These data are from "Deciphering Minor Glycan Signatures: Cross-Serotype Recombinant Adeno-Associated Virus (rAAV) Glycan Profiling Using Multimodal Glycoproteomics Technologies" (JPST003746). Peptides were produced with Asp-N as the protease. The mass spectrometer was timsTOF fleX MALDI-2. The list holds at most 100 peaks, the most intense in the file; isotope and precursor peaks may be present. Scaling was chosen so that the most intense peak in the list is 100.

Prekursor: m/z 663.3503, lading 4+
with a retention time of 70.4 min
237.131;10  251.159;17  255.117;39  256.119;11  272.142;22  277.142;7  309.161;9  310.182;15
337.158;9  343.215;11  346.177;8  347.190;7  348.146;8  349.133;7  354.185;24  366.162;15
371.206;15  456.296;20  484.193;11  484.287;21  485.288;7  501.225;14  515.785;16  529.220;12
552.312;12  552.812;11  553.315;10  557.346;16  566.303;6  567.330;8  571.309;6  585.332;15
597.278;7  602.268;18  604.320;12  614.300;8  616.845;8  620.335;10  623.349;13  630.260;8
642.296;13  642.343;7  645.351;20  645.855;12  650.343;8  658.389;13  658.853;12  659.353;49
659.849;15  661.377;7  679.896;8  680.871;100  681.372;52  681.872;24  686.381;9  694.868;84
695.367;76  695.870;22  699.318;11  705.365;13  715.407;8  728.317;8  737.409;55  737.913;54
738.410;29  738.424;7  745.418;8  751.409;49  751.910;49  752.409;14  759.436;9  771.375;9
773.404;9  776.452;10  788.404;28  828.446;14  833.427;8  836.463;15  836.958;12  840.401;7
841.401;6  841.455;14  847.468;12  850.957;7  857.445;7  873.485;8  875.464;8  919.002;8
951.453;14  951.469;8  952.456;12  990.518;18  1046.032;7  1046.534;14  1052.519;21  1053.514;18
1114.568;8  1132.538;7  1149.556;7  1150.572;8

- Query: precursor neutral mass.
  2649.372 Da [(m/z − 1.00728) × 4].

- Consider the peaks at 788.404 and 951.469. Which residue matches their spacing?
  gap=163.065; residue=tyrosine (Y); residue mass=163.063

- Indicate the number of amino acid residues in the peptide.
  The peptide is 22 residues long.

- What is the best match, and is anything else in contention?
  DRVITTSTRTWALPTYNNHLYK
Certainty: very high
Also possible: none in contention

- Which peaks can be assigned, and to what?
  y2 310.182 | a3 343.215 | b3 371.206 | a4 456.296 | b4 484.287 | b4 M+1 485.288 | b9 2+ 515.785 | b10 2+ 566.303 | b5-H2O 567.330 | b5 585.332 | b11-H2O 2+ 650.343 | a6 658.389 | precursor-H2O 4+ 658.853 | b11 2+ 659.353 | b11 2+ M+1 659.849 | b6 686.381 | b12 2+ 694.868 | b12 2+ M+1 695.367 | b12 2+ M+2 695.870 | a7 745.418 | b13 2+ 751.409 | b13 2+ M+1 751.910 | b13 2+ M+2 752.409 | y6-NH3 771.375 | b7 773.404 | y6 788.404 | b15-H2O 2+ 841.455 | b8-NH3 857.445 | y7 951.469 | b18 2+ 1046.032 | b18 2+ M+1 1046.534 | y8 1052.519 | y8 M+1 1053.514 | b19 2+ 1114.568 | y9-NH3 1132.538 | y9 1149.556